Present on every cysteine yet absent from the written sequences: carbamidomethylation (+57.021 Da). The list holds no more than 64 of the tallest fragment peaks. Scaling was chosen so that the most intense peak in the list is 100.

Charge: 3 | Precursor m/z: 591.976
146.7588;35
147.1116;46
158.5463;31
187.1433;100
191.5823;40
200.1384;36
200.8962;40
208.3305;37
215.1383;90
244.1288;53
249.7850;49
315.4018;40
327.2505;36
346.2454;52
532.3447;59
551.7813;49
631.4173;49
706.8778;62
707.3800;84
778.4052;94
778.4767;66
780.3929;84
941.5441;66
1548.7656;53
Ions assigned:
187.1433 → a2
215.1383 → b2
707.3800 → y13++ isotope
780.3929 → y14++
778.4767 → y7
941.5441 → y8
706.8778 → y13++
532.3447 → y5
346.2454 → y3
631.4173 → y6
147.1116 → y1
200.1384 → internal AK
Peptide matches:
1. LTM(ox)GDGNKYFVSVAKK - 99%
Mods: oxidation on M3 | Calculated monoisotopic mass: 1772.9131 Da | Cleavages seen: 8 of 15 | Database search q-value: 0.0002 | Species: Flavobacterium johnsoniae | Measured neutral mass: 1772.906 Da | Residues whose order the peaks leave open: L1-T2, G4-K8, S12-V13, A14-K15

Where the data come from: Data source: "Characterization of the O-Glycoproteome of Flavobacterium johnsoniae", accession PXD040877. Sample: Flavobacterium johnsoniae UW101. Sample details: strain: UW101; extract: SDS-PAGE gel bands, trypsin digest. Protease for the digest: trypsin. Instrument of acquisition: Orbitrap Fusion Lumos.